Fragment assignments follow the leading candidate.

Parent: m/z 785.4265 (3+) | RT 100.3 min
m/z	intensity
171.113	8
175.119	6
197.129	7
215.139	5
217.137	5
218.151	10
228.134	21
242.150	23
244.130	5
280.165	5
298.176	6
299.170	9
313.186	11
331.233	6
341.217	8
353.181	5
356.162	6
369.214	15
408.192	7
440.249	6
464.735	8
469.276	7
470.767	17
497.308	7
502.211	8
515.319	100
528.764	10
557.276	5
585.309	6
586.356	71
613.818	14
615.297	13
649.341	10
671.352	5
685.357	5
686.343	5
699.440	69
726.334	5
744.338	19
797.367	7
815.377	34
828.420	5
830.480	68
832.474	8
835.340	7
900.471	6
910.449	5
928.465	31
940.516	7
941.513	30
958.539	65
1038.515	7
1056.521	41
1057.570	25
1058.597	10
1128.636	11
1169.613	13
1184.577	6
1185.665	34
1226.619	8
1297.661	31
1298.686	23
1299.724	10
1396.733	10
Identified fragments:
mz,ion
218.151,y2 +AK
331.233,y3 +L
515.319,y5 +PS
586.356,y6 +A
699.440,y7 +L
830.480,y8 +M
958.539,y9 +Q
1128.636,y11 +AV
1185.665,y12 +G
244.130,b2 +DK
502.211,b4 +EE
615.297,b5 +L
744.338,b6 +E
815.377,b7 +A
408.192,b7++
928.465,b8 +L
464.735,b8++
1056.521,b9 +Q
528.764,b9++
1169.613,b10 +L
585.309,b10++
1226.619,b11 +G
613.818,b11++
1297.661,b12 +A
649.341,b12++
1396.733,b13 +V
828.420,b15++ +QM
497.308,y5-H2O
341.217,y7-H2O++
941.513,y9-NH3
470.767,y9-H2O++
726.334,b6-H2O
797.367,b7-H2O
910.449,b8-H2O
1038.515,b9-H2O
900.471,a8
171.113,int(LG)
228.134,int(VQ)
242.150,int(LQ)
280.165,int(PSL-H2O)
298.176,int(PSL)
299.170,int(QLG)
313.186,int(ALQ)
369.214,int(LAPS)
Match: DKEELEALQLGAVQMLAPSLAK - very high
Modified residues: none | Theoretical neutral mass: 2353.2563 Da | Precursor mass error: +0.6 ppm | Matched intensity: 84% | Bond coverage: 17 of 21 | Protein match: TRAP dicarboxylate transporter, DctP subunit (Pden_4122, A1B9J2) | Protein positions: 76-97 | Measured neutral mass: 2353.258 Da

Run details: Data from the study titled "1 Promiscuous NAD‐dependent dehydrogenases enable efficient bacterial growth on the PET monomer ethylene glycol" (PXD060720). The specimen is from Paracoccus denitrificans SD1. Recorded for this sample: material: cells. Peptides were produced with trypsin as the protease. Fragment spectra were generated by HCD and measured on Orbitrap Exploris 480.